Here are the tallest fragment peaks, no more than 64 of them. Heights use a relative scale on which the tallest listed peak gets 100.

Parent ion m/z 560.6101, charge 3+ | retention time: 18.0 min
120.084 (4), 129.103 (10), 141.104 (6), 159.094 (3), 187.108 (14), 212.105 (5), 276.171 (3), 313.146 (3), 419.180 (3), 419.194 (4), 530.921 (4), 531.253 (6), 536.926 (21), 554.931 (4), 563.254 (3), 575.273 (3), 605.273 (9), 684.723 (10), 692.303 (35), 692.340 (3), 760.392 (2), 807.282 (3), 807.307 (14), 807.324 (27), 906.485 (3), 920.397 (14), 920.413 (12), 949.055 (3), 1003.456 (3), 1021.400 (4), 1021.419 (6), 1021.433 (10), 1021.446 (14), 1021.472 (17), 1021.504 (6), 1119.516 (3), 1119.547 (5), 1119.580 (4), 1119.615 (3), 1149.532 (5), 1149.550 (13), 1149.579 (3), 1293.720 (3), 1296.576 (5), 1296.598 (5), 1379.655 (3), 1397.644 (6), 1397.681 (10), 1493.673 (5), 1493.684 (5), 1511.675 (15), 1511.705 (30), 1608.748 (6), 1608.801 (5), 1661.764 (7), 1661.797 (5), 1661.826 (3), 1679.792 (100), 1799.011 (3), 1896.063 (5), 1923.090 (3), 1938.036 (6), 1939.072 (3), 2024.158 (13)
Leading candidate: APNTFKTLDSWRDE, 99%
PTMs: none; Molecular formula: C74H110N20O25; Calculated mass: 1678.7951 Da; Mass error: +8.0 ppm; Explained intensity: 56%; Bond coverage: 11 of 13; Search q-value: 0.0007; From protein: Ras-related protein Rab-7a (RAB7A, P51149); Position in protein: 92-105; Organism: Homo sapiens; Residues the ladder does not order: R12-E14
Ion assignments: [(141.104, "a2"), (159.094, "immonium W"), (419.194, "y3"), (531.253, "b5"), (536.926, "y13³⁺"), (554.931, "parent-NH3³⁺"), (575.273, "y9²⁺"), (605.273, "y4"), (692.303, "y5"), (760.392, "b7"), (807.324, "y6"), (920.413, "y7"), (1003.456, "y8-H2O"), (1021.446, "y8"), (1149.550, "y9"), (1296.598, "y10"), (1379.655, "y11-H2O"), (1397.681, "y11"), (1493.684, "y12-H2O"), (1511.705, "y12"), (1608.748, "y13"), (1679.792, "parent")]

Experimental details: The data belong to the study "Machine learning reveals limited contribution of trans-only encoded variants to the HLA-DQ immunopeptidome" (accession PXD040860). The sample derives from Homo sapiens. Experimental condition: run type: fraction series; strain: IHW09084; material: HLA-homozygous B lymphoblastoid cells; medium: RPMI with 15% fetal bovine serum and sodium pyruvate; extract: HLA-DQ-bound peptides (SPVL3 antibody affinity eluate); fraction: RP-HPLC fraction 21. Enzyme field: none; sample not digested. The spectra were recorded on TripleTOF 5600.